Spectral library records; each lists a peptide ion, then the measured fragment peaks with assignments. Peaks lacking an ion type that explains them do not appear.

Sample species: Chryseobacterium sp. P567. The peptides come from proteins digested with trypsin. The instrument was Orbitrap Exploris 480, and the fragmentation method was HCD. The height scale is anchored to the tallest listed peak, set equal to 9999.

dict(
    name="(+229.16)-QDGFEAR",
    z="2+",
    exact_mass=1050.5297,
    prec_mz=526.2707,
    data={112.087: (866, "immonium R-NH3"), 120.081: (2351, "immonium F"), 158.092: (2498, "y1-NH3"), 175.119: (5380, "y1"), 205.097: (308, "internal GF"), 229.129: (1698, "y2-NH3"), 230.170: (3388, "cleaved tag"), 246.156: (9999, "y2"), 330.234: (1088, "a1"), 334.139: (262, "internal GFE"), 358.172: (245, "y3-NH3"), 358.229: (1738, "b1"), 449.166: (250, "internal DGFE"), 473.255: (4411, "b2"), 517.263: (548, "precursor-H2O(2+)"), 517.756: (530, "precursor-NH3(2+)"), 530.277: (3235, "b3"), 562.260: (261, "y5-NH3"), 579.288: (6442, "y5"), 649.350: (2579, "a4"), 677.289: (253, "y6-NH3"), 677.346: (4235, "b4"), 694.315: (1594, "y6"), 778.392: (2464, "a5"), 806.387: (7192, "b5"), 849.430: (398, "a6"), 877.425: (1344, "b6")}
)
Conf.: 0.99

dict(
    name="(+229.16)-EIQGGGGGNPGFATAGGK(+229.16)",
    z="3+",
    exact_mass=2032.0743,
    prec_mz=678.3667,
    data={120.081: (2951, "immonium F"), 145.097: (468, "internal AT-CO"), 155.081: (2710, "internal PG"), 172.072: (382, "internal GN"), 173.092: (482, "internal AT"), 212.103: (280, "internal NP"), 229.093: (493, "internal GGN"), 230.170: (1432, "cleaved tag"), 286.114: (389, "internal GGGN"), 302.150: (1849, "internal PGF"), 358.220: (280, "y6-H2O(2+)"), 359.213: (739, "b1"), 373.187: (682, "internal PGFA"), 376.276: (933, "y1"), 433.297: (2015, "y2"), 472.297: (1120, "b2"), 490.318: (9008, "y3"), 508.790: (474, "y9-H2O(2+)"), 517.795: (367, "y9(2+)"), 561.356: (4604, "y4"), 600.355: (1936, "b3"), 657.376: (756, "b4"), 662.403: (4455, "y5"), 714.398: (1113, "b5"), 715.431: (746, "y6-H2O"), 733.440: (2868, "y6"), 771.419: (1190, "b6"), 828.440: (977, "b7"), 862.498: (295, "y7-H2O"), 880.508: (684, "y7"), 885.462: (2158, "b8"), 937.531: (411, "y8"), 971.510: (1207, "a9"), 982.483: (331, "b9-NH3"), 999.505: (9999, "b9"), 1034.582: (385, "y9"), 1153.579: (1600, "b11")}
)
Conf.: 0.99

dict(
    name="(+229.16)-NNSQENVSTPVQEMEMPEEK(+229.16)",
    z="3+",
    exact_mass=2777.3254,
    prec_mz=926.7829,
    data={169.134: (1038, "internal PV-CO"), 197.128: (710, "internal PV"), 199.108: (344, "internal TP"), 227.102: (325, "internal PE"), 230.170: (1311, "cleaved tag"), 258.108: (1081, "internal QE"), 261.091: (624, "internal EM"), 298.176: (230, "internal TPV"), 325.187: (1950, "internal PVQ"), 366.211: (1639, "y4(2+)"), 376.276: (1626, "y1"), 426.234: (260, "internal TPVQ"), 454.229: (1457, "internal PVQE"), 458.257: (403, "b2"), 505.318: (1451, "y2"), 518.195: (280, "internal QEME"), 545.290: (419, "b3"), 585.270: (561, "internal PVQEM"), 634.361: (854, "y3"), 673.346: (859, "b4"), 714.312: (545, "internal PVQEME"), 731.413: (9999, "y4"), 802.387: (1579, "b5"), 862.453: (2289, "y5"), 916.430: (2685, "b6"), 973.495: (225, "y6-H2O"), 987.504: (768, "a7"), 991.494: (1442, "y6"), 1015.500: (2729, "b7"), 1084.520: (645, "b8-H2O"), 1102.531: (1927, "b8"), 1122.539: (977, "y7"), 1175.586: (371, "a9"), 1185.568: (1516, "b9-H2O"), 1203.579: (2839, "b9"), 1233.573: (231, "y8-H2O"), 1251.576: (695, "y8"), 1362.602: (250, "y9-NH3"), 1399.699: (509, "b11"), 1575.750: (294, "y11")}
)
Conf.: 0.99

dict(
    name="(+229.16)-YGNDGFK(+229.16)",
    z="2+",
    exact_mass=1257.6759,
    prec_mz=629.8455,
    data={120.081: (319, "immonium F"), 230.170: (9999, "cleaved tag"), 365.238: (1676, "a1"), 376.276: (2376, "y1"), 393.233: (1936, "b1"), 450.255: (568, "b2"), 523.344: (488, "y2"), 564.297: (727, "b3"), 580.365: (7618, "y3"), 620.837: (930, "precursor-H2O(2+)"), 621.332: (1545, "precursor-NH3(2+)"), 679.325: (6287, "b4"), 695.394: (850, "y4"), 736.345: (713, "b5"), 809.433: (615, "y5"), 855.419: (1105, "a6"), 866.456: (3164, "y6"), 883.412: (1014, "b6")}
)
Conf.: 0.99